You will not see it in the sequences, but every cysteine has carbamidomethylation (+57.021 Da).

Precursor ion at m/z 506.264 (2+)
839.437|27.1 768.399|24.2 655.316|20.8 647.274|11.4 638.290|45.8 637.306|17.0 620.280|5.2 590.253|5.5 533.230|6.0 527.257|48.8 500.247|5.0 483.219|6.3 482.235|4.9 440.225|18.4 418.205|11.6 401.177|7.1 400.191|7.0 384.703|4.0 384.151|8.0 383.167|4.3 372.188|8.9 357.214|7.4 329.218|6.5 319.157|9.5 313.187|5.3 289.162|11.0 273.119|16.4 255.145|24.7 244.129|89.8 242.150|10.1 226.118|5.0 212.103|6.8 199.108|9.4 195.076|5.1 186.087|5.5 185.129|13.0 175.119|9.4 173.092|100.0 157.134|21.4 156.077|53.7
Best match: TAALQSGQVH (secure)
Mods: none
Molecular formula: C42H70N14O15
Calculated mass: 1010.5145 Da
Explained intensity: 83%
Bonds covered: 7 of 9
Protein match: Peptide/nickel/opine uptake family ABC transporter, periplasmic substrate-binding protein (SPO2995, Q5LP55)
Precursor neutral mass: 1010.513 Da
Peak annotations:
  156.077 y1
  255.145 y2
  440.225 y4
  527.257 y5
  655.316 y6
  768.399 y7
  384.703 y7++
  839.437 y8
  173.092 b2
  244.129 b3
  357.214 b4
  637.306 y6-H2O
  638.290 y6-NH3
  319.157 y6-H2O++
  226.118 b3-H2O
  329.218 a4
  157.134 int(AL-CO)
  185.129 int(AL)
  186.087 int(GQ)
  242.150 int(LQ)
  273.119 int(QSG)
  313.187 int(ALQ)
  372.188 int(SGQV)
  401.177 int(QSGQ)

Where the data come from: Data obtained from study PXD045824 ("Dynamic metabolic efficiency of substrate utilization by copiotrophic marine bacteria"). Species in the dataset: Alteromonas macleodii and Ruegeria pomeroyi DSS-3. Sample details: strain: DSS-3; material: cells; medium: acetate. Protein cleavage by trypsin. The instrument was Orbitrap Fusion.